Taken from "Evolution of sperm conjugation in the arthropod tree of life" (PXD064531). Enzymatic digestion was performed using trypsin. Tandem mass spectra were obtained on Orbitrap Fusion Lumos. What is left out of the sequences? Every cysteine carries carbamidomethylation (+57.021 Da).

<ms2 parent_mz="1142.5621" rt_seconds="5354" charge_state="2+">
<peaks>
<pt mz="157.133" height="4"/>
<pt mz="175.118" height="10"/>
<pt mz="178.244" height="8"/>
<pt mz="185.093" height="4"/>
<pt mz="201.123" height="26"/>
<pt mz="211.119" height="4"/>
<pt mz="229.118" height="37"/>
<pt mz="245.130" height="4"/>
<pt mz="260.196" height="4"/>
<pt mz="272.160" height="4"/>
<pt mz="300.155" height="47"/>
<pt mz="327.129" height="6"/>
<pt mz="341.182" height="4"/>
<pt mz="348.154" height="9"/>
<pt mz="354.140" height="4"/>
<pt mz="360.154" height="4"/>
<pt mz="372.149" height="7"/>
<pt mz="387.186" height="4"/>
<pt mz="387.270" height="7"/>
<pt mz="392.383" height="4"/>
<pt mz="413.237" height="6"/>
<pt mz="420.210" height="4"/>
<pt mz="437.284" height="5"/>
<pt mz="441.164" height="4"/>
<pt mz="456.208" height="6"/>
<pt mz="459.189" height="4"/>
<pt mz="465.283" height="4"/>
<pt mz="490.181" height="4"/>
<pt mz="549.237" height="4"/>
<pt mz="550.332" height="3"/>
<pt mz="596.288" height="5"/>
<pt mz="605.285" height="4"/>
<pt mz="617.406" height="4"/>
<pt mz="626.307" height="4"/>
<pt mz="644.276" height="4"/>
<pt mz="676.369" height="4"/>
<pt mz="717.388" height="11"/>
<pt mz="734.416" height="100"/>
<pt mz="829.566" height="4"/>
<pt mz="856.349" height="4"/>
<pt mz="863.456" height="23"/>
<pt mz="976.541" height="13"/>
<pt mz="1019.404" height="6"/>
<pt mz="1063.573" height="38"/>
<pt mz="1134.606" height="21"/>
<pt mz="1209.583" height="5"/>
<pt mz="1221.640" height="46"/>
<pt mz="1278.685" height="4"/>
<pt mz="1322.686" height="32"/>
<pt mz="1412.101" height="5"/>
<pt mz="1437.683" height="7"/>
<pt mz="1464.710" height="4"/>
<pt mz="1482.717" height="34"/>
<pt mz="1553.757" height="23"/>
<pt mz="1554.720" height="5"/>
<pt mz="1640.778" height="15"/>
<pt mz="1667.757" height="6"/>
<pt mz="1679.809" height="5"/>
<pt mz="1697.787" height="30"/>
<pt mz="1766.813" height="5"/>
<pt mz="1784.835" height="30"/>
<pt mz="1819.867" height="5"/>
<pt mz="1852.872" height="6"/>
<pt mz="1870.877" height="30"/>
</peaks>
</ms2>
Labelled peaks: nothing assigned
Putative peptide: no confident match
Measured neutral mass: 2283.110 Da